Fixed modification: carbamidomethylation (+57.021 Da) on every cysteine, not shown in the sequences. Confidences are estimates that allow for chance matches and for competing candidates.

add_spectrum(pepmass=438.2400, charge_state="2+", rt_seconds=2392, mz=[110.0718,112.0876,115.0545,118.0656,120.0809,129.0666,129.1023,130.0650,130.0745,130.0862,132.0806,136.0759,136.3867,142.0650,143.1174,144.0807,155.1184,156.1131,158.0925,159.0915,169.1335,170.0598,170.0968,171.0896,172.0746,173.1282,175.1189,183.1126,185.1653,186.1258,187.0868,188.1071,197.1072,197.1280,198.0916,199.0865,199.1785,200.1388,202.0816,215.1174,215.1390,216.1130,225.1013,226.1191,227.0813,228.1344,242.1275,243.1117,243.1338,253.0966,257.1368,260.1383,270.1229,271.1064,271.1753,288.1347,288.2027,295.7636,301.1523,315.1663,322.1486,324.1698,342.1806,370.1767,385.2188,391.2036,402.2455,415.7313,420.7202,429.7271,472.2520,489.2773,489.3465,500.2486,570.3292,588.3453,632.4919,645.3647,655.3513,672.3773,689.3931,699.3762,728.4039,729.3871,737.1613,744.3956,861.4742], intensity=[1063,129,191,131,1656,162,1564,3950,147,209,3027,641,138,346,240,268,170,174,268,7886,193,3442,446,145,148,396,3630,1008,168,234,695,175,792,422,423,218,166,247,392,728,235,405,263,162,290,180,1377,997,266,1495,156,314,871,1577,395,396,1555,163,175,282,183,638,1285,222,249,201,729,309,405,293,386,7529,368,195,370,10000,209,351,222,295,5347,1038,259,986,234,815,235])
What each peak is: y1 at 175.12, y2 at 288.20, y3 at 402.25, y4 at 489.28, y5 at 588.35, y6 at 689.39, b2 at 288.13, y1-NH3 at 158.09, y2-NH3 at 271.18, y3-NH3 at 385.22, y4-NH3 at 472.25, y5-H2O at 570.33, b2-H2O at 270.12, a2 at 260.14, precursor-NH3 2+ at 429.73, internal-NL-CO at 200.14, internal-SN at 202.08, internal-NL at 228.13, internal-VSN at 301.15, internal-SNL at 315.17, imm(R-NH3) at 112.09, imm(W) at 159.09
Candidates:
1. WTVSNLR	confident, 99%
Modified residues: none
Elemental formula: C39H62N12O11
Intensity explained: 51%
Bond coverage: 6 of 6
From protein: Polyglutamylase complex subunit TTLL1 (TTLL1, O95922)
Protein's organism: Homo sapiens
Precursor neutral mass: 874.465 Da

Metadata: Organism of origin: Homo sapiens. Digestion: trypsin. MS2 fragmentation method: HCD.